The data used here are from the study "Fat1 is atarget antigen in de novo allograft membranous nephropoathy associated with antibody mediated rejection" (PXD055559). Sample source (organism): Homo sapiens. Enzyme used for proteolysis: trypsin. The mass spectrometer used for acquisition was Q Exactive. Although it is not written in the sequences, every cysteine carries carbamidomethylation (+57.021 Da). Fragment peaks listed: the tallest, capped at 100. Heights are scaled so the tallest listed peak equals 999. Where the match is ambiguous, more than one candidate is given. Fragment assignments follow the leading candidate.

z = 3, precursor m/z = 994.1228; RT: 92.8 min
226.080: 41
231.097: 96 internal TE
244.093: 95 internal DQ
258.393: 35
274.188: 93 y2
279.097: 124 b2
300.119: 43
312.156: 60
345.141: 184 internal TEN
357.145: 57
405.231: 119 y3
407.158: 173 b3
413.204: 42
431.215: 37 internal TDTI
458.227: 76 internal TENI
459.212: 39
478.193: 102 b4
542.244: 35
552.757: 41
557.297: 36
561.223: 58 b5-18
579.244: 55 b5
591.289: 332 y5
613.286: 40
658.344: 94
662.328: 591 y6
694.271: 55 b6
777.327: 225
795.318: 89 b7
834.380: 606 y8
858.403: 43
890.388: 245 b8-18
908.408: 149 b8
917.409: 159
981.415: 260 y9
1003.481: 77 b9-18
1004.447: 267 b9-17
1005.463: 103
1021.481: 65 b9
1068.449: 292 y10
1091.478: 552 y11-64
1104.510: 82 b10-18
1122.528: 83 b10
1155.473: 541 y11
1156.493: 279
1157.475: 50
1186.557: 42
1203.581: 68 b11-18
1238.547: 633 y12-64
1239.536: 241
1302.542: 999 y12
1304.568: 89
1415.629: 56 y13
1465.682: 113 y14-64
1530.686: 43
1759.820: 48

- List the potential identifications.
  YDQATDTILTVTENIFSSM[+15.9949]GDAGEMVR, probability 99%